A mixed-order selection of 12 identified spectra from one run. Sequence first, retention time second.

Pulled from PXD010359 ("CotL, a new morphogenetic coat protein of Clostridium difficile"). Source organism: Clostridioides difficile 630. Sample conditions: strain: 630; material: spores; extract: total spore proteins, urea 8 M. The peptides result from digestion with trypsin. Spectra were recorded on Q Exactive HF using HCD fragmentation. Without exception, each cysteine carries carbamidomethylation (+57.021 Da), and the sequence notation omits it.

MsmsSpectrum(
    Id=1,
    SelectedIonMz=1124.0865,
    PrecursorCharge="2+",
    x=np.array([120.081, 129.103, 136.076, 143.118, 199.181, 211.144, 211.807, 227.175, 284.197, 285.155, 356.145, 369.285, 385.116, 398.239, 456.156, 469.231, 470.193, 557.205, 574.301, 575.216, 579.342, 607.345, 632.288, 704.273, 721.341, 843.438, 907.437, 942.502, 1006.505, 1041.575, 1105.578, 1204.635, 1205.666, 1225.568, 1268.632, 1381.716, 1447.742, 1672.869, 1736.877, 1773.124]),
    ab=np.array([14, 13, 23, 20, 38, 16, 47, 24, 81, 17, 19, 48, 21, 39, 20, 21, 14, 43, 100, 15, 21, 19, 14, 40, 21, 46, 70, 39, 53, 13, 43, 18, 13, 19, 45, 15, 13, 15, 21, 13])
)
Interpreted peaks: y1-H2O (129.10); immonium Y (136.08); a2 (199.18); b2 (227.18); b3 (284.20); int. GIN (285.16); int. PEE (356.15); int. LGIN (398.24); int. PEEL (469.23); y5 (574.30); int. PEELY (632.29); y6 (721.34); y8-CH4SO (843.44); y8 (907.44); y9-CH4SO (942.50); y9 (1006.51); y10-CH4SO (1041.58); y10 (1105.58); y11-CH4SO (1204.64); y11 (1268.63); y12 (1381.72); y15-CH4SO (1672.87); y15 (1736.88)
Best match: ILGINPEELYVVSVM(ox)PCVAK [firm]
Elution time: 96.4 minutes

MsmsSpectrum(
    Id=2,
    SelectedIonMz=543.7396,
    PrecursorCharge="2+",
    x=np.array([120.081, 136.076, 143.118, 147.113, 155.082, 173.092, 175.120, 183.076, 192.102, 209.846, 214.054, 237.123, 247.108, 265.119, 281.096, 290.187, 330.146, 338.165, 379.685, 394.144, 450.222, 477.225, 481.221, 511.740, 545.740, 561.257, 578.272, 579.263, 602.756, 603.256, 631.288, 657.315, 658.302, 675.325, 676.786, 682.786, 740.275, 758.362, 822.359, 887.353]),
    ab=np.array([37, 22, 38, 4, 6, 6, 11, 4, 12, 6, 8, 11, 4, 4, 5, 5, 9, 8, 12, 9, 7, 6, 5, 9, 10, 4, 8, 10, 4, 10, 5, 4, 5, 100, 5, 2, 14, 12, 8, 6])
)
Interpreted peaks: immonium Y (136.08); y1 (175.12); a2 (237.12); b2-H2O (247.11); b2 (265.12); y6²⁺ (338.17); b3-H2O (394.14); y4 (477.23); prec-CH4SO²⁺ (511.74); y5 (578.27); y6-H2O (657.32); y6-NH3 (658.30); y6 (675.33); y7-CH4SO (758.36); y7 (822.36)
Best match: YTM(ox)PTGNMR [firm]
Elution time: 21.6 minutes

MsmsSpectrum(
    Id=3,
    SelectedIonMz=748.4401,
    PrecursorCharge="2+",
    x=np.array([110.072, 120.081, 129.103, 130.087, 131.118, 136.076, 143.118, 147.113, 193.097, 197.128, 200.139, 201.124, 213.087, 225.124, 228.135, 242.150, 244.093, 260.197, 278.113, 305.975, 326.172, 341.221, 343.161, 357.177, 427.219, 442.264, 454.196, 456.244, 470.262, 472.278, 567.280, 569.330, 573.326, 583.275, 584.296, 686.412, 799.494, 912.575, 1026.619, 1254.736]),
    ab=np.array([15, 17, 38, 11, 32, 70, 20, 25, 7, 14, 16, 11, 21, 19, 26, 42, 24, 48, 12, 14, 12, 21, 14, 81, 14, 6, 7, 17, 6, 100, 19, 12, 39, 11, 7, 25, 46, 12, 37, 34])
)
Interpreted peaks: y1-H2O (129.10); y1-NH3 (130.09); y1 (147.11); int. IN-CO (200.14); int. PD (213.09); b2-NH3 (225.12); int. IN (228.14); b2 (242.15); int. QD (244.09); y2 (260.20); int. PDI (326.17); int. INI (341.22); int. DIN (343.16); b3 (357.18); int. LTPD (427.22); a4 (442.26); int. DINI (456.24); b4 (470.26); y4 (472.28); b5-NH3 (567.28); y5 (573.33); y6 (686.41); y7 (799.49); y8 (912.58); y9 (1026.62); y11 (1254.74)
Best match: IQDINILLTPDIK [firm]
Elution time: 88.2 minutes

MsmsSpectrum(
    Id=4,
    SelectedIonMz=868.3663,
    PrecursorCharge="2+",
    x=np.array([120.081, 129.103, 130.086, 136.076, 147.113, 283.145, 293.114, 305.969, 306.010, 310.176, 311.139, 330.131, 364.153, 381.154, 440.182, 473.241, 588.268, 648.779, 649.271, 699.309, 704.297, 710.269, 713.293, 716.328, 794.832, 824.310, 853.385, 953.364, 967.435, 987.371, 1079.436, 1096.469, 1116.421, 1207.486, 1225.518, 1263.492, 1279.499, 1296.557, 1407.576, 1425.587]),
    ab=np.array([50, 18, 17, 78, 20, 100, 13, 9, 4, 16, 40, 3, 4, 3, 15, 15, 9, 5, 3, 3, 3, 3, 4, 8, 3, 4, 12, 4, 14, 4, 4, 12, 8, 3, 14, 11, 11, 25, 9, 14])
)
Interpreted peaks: immonium F (120.08); y1-H2O (129.10); y1-NH3 (130.09); immonium Y (136.08); y1 (147.11); a2 (283.15); int. YE (293.11); y2 (310.18); b2 (311.14); int. EAE (330.13); int. YEA (364.15); int. ENH (381.15); b3 (440.18); y3 (473.24); y4 (588.27); y10²⁺ (648.78); y11-H2O²⁺ (704.30); y11²⁺ (713.29); y5 (716.33); y12²⁺ (794.83); y6 (853.39); y7 (967.44); y8-NH3 (1079.44); y8 (1096.47); y9 (1225.52); b10 (1263.49); y10 (1296.56); y11-H2O (1407.58); y11 (1425.59)
Best match: FYEAEENHQDYYK [firm]
Elution time: 30.7 minutes

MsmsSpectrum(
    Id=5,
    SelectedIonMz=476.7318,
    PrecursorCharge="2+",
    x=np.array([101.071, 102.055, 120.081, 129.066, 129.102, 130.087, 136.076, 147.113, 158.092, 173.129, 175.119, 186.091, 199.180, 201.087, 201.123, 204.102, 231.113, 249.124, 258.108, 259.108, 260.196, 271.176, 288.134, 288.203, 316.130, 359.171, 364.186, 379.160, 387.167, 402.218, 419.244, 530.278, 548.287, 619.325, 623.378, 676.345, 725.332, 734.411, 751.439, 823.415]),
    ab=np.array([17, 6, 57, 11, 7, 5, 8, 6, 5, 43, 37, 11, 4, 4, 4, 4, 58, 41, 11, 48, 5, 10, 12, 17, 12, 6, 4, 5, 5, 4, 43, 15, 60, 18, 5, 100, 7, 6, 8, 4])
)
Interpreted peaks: int. GA-CO (101.07); a1 (102.06); immonium F (120.08); int. GA (129.07); y1-NH3 (158.09); y1 (175.12); int. AE (201.09); a2 (249.12); int. GAE (258.11); b2-H2O (259.11); y2-NH3 (271.18); y2 (288.20); b3-H2O (316.13); b4-H2O (387.17); y3-NH3 (402.22); y3 (419.24); y4-H2O (530.28); y4 (548.29); y5 (619.33); y6 (676.35); y7 (823.42)
Best match: EFGAEMLR [firm]
Elution time: 51.4 minutes

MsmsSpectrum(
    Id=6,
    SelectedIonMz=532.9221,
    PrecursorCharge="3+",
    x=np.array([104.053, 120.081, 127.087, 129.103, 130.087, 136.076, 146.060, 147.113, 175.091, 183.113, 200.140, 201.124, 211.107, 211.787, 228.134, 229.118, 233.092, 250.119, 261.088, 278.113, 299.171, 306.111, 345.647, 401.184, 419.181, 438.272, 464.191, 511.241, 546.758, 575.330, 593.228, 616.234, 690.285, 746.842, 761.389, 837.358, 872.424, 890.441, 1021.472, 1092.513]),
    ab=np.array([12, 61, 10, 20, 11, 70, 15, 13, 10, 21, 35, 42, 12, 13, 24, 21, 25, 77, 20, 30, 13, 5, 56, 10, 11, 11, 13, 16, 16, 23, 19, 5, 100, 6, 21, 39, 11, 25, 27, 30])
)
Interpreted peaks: immonium M (104.05); y1-H2O (129.10); y1-NH3 (130.09); immonium Y (136.08); y1 (147.11); int. NL-CO (200.14); int. NL (228.13); a2 (250.12); b2-NH3 (261.09); b2 (278.11); int. NLA (299.17); y3 (438.27); y8²⁺ (511.24); y9²⁺ (546.76); y4 (575.33); b6-NH3 (690.29); y6 (761.39); y7-H2O (872.42); y7 (890.44); y8 (1021.47); y9 (1092.51)
Best match: NYNLAMEADHYKK [firm]
Elution time: 33.4 minutes

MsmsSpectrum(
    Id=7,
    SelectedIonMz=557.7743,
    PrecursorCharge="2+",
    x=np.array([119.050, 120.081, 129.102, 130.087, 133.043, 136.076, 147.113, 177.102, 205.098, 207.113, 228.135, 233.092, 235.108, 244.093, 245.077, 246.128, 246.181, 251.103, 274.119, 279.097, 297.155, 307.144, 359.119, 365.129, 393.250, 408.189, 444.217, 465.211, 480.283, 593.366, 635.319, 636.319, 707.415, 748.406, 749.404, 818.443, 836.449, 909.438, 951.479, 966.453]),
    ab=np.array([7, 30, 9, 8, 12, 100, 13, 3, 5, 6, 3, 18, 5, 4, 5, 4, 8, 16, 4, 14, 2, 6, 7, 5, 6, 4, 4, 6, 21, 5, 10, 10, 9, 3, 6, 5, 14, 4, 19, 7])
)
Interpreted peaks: immonium F (120.08); y1-H2O (129.10); y1-NH3 (130.09); immonium Y (136.08); y1 (147.11); int. SF-CO (207.11); int. NI (228.14); int. SF (235.11); int. EN (244.09); int. DE (245.08); y2 (246.18); a2 (251.10); b2 (279.10); int. DEN (359.12); y3 (393.25); y4 (480.28); y5 (593.37); y6 (707.42); y7-H2O (818.44); y7 (836.45); y8 (951.48)
Best match: YDENISFVK [firm]
Probably co-isolated: FGCLGLGTCK, 2+, precursor 556.76. Ions: b2 (205.10); y2 (307.14); b3 (365.13); y3 (408.19); y4 (465.21); y6 (635.32); y7 (748.41)
Elution time: 50.6 minutes

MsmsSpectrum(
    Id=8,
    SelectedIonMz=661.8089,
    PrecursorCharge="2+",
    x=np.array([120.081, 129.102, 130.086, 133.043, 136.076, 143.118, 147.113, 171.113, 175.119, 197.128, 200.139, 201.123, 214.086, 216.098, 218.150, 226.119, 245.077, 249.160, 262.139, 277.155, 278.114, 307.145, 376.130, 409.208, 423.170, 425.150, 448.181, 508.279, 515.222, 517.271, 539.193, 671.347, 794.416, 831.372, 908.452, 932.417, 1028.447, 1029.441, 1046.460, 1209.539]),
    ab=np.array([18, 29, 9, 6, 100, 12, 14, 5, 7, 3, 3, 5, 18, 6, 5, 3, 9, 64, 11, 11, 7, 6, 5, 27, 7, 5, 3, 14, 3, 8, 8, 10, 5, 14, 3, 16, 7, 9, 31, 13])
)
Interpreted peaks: immonium F (120.08); y1-H2O (129.10); y1-NH3 (130.09); immonium C(cam) (133.04); immonium Y (136.08); y1 (147.11); int. NT (216.10); a2 (249.16); y2 (262.14); b2 (277.16); int. YN (278.11); int. NTC (376.13); y3 (409.21); int. CYV (423.17); int. TCY (425.15); y4 (508.28); y8-NH3²⁺ (515.22); int. YNTC (539.19); y5 (671.35); y6 (831.37); y7 (932.42); y8-H2O (1028.45); y8-NH3 (1029.44); y8 (1046.46); y9 (1209.54)
Best match: IYNTCYVFDK [firm]
Elution time: 52.9 minutes

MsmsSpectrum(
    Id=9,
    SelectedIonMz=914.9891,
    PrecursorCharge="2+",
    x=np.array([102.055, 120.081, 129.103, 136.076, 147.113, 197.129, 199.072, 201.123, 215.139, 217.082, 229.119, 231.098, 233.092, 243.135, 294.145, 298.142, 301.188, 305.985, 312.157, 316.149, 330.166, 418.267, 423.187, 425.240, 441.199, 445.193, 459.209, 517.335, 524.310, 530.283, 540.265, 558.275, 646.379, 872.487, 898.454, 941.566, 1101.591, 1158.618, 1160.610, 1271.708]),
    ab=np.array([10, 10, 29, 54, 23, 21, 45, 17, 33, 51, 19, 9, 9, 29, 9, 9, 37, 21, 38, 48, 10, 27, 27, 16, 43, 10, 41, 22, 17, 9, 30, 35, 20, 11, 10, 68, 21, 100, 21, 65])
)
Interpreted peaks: a1 (102.06); y1-H2O (129.10); y1 (147.11); int. PV (197.13); int. SE-H2O (199.07); int. LS (201.12); a2 (215.14); int. SE (217.08); int. EV (229.12); b2 (243.14); int. SEV-H2O (298.14); b3-H2O (312.16); int. SEV (316.15); b3 (330.17); y4 (418.27); int. PVVE (425.24); b4-H2O (441.20); b4 (459.21); y5 (517.34); int. PVVEV (524.31); a5 (530.28); b5-H2O (540.27); b5 (558.28); y6 (646.38); y9 (941.57); y10 (1101.59); y11 (1158.62); y12 (1271.71)
Best match: ELSEVIGCPVVEVTAVK [firm]
Elution time: 81.5 minutes

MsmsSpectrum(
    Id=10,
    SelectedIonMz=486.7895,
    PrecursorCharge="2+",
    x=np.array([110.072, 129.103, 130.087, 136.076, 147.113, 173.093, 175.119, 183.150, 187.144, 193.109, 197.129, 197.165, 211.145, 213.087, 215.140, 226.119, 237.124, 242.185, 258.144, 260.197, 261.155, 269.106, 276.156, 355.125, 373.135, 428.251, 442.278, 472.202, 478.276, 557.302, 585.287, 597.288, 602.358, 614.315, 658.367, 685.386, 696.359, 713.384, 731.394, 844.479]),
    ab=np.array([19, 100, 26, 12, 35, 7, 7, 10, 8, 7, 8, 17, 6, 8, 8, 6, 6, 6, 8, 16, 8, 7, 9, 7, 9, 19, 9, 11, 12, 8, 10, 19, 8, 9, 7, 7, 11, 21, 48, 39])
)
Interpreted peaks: y1-H2O (129.10); y1-NH3 (130.09); y1 (147.11); b2 (242.19); y2 (260.20); int. EEN-H2O (355.13); int. EEN (373.14); int. EENV (472.20); prec-NH3²⁺ (478.28); b5-NH3 (597.29); b5 (614.32); a6 (685.39); b6-NH3 (696.36); b6 (713.38); y6 (731.39); y7 (844.48)
Best match: KIEENVLK [firm]
Elution time: 24.1 minutes

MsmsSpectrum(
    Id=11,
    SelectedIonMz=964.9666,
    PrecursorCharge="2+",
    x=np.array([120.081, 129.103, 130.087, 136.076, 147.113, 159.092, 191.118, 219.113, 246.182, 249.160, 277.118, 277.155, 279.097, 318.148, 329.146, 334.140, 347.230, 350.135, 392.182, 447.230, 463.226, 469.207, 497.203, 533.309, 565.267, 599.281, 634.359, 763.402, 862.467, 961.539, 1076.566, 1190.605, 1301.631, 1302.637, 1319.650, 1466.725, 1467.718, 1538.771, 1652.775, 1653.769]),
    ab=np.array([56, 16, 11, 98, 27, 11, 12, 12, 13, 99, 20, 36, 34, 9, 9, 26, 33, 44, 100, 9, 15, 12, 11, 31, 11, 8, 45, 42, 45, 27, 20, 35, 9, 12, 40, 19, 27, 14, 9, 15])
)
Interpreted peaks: immonium F (120.08); y1-H2O (129.10); y1-NH3 (130.09); immonium Y (136.08); y1 (147.11); immonium W (159.09); int. AF-CO (191.12); int. AF (219.11); y2 (246.18); a2 (249.16); int. FE (277.12); b2 (277.16); int. YD (279.10); int. NDV (329.15); int. DAF (334.14); y3 (347.23); int. YDA (350.14); b3 (392.18); b4 (463.23); int. YDAF (497.20); y4 (533.31); y5 (634.36); y6 (763.40); y7 (862.47); y8 (961.54); y9 (1076.57); y10 (1190.61); y11-H2O (1301.63); y11-NH3 (1302.64); y11 (1319.65); y12 (1466.73); y12 iso1 (1467.72); y14 (1652.78); y14 iso1 (1653.77)
Best match: IYDAFENDVVETWTVK [firm]
Elution time: 88.0 minutes

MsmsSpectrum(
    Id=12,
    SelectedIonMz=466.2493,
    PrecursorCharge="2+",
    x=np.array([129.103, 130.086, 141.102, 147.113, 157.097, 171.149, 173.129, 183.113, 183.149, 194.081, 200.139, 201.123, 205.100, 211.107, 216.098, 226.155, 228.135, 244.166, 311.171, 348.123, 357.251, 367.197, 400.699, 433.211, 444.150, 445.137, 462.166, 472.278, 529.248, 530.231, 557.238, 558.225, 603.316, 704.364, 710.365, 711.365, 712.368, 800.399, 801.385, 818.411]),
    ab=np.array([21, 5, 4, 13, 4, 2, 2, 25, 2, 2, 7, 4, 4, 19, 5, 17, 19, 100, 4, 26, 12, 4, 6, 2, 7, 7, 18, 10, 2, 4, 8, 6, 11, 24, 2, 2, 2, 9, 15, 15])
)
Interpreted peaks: y1-H2O (129.10); y1-NH3 (130.09); y1 (147.11); a2 (200.14); b2-NH3 (211.11); int. NT (216.10); y2-H2O (226.16); b2 (228.14); y2 (244.17); b3-H2O (311.17); int. TMD (348.12); y3 (357.25); y7-H2O²⁺ (400.70); int. NTMD (462.17); y4 (472.28); b5-H2O (557.24); b5-NH3 (558.23); y5 (603.32); y6 (704.36); y7-H2O (800.40); y7-NH3 (801.39); y7 (818.41)
Best match: LNTMDIPK [firm]
Elution time: 42.6 minutes